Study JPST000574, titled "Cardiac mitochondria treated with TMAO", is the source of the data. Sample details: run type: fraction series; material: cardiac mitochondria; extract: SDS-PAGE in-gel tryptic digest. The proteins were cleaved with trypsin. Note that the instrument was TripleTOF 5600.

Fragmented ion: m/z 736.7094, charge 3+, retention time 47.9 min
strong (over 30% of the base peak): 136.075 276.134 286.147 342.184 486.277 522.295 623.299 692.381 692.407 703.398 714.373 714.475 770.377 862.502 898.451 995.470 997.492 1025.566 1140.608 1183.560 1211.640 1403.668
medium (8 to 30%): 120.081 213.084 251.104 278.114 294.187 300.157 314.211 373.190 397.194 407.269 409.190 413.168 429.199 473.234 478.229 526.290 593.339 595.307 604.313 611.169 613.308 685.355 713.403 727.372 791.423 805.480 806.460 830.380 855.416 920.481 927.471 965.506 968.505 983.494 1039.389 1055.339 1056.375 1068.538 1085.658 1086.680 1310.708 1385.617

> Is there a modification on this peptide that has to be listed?
No modifications to list.

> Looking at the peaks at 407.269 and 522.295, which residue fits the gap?
Difference 115.026, in line with aspartate (D) (residue mass 115.027).

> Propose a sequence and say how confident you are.
DPEAPIFQVADYGIVADLFK (confident)

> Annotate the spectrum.
  120.081 Imm-F
  136.075 Imm-Y
  213.084 b2
  276.134 internal-FQ
  294.187 y2
  300.157 internal-ADL
  407.269 y3
  413.168 b4
  486.277 internal-PIFQ
  522.295 y4
  593.339 y5
  623.299 b6
  692.407 y6
  770.377 b7
  805.480 y7
  862.502 y8
  898.451 b8
  997.492 b9
  1025.566 y9
  1068.538 b10
  1140.608 y10
  1183.560 b11
  1211.640 y11
  1310.708 y12
  1385.617 b13-H2O
  1403.668 b13

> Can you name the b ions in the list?
b2, b4, b6, b7, b8, b9, b10, b11 and b13.

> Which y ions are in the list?
y2, y3, y4, y5, y6, y7, y8, y9, y10, y11 and y12.

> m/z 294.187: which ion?
The ion y2 accounts for m/z 294.187: the last 2 residues (FK), charge 1+.

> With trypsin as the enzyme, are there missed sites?
No missed sites.